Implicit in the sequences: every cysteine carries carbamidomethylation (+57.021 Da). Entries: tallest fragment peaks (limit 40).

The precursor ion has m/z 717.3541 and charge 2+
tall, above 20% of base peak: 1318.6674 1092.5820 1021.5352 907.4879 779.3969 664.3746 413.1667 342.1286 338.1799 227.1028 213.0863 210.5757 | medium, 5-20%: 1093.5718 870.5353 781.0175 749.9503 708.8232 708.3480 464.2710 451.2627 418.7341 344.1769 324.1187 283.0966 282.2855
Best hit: DPEANKDNVLYR
Reliability: 99%
Elemental formula: C61H96N18O22 | Monoisotopic mass: 1432.6947 Da | Explained intensity: 78% | Bonds covered: 9 of 11 | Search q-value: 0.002 | Protein match: Photosystem I P700 chlorophyll a apoprotein A2 (psaB, P17155) | Protein positions: 399-410 | Measured neutral mass: 1432.694 Da | Order taken from the database: N8-V9, Y11-R12
Matched peaks:
m/z 1318.6674: y_11
m/z 1021.5352: y_8
m/z 779.3969: y_6
m/z 1092.5820: y_9
m/z 342.1286: b_3
m/z 664.3746: y_5
m/z 213.0863: b_2
m/z 907.4879: y_7
m/z 413.1667: b_4
m/z 227.1028: internal PE
m/z 338.1799: y_2
m/z 708.3480: prec-H2O^2+
m/z 451.2627: y_3
m/z 324.1187: b_3-H2O

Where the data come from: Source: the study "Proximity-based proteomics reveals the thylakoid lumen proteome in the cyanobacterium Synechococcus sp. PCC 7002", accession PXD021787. Species listed for the study: Synechococcus sp. and Picosynechococcus sp. PCC 7002. Sample conditions: strain: PCC 7002; material: cells; medium: A+ medium, 37 °C, continuous light; treatment: biotin-phenol 2.5 mM 30 min then H2O2 10 mM 1 min (APEX2 labelling); extract: streptavidin enrichment of biotinylated proteins, on-bead trypsin digest. Peptides were produced with trypsin as the protease. Run on Q Exactive HF-X. Multiply charged fragments may be listed at their singly charged m/z, since the data were charge-deconvoluted.